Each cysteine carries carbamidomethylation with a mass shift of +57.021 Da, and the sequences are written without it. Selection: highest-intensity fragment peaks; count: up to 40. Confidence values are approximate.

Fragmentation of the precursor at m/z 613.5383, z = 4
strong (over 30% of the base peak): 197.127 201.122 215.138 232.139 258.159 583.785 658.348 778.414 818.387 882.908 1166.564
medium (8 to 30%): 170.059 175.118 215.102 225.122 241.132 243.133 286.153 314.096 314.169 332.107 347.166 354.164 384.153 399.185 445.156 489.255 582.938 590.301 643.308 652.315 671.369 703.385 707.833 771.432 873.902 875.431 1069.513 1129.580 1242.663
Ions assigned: 175.118: y1 +R; 489.255: y4 +GWA; 590.301: y5 +T; 703.385: y6 +L; 875.431: y8 +GD; 1069.513: y10 +GH; 1166.564: y11 +P; 583.785: y11++; 652.315: y12++ +H; 818.387: y15++ +GFQ; 882.908: y16++ +E; 243.133: b2 +EL; 643.308: y12-H2O++; 707.833: y13-NH3++; 873.902: y16-H2O++; 225.122: b2-H2O; 354.164: b3-H2O; 215.138: a2; 314.096: internal ESD-H2O; 332.107: internal ESD
Ranked matches:
1. ELESDIEGFQHPGHGDLTGWAR, 99%
Mods: none | Precursor error: -0.4 ppm | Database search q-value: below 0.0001 | Protein's organism: Sparus aurata

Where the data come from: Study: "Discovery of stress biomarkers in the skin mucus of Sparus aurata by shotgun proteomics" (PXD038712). The sample was prepared from Sparus aurata. Gilthead seabream were exposed to mild and more intense levels of different stressors (overcrowding, repeated net-handling, hypoxia) in triplicate tanks, with four fish per tank sampled. Skin mucus proteomes were profiled by shotgun proteomics to find minimally invasive stress biomarkers and stress-related pathway changes. Recorded for this sample: material: skin mucus; treatment: hypoxia. Proteolytic enzyme: trypsin. Spectrometer: Q Exactive.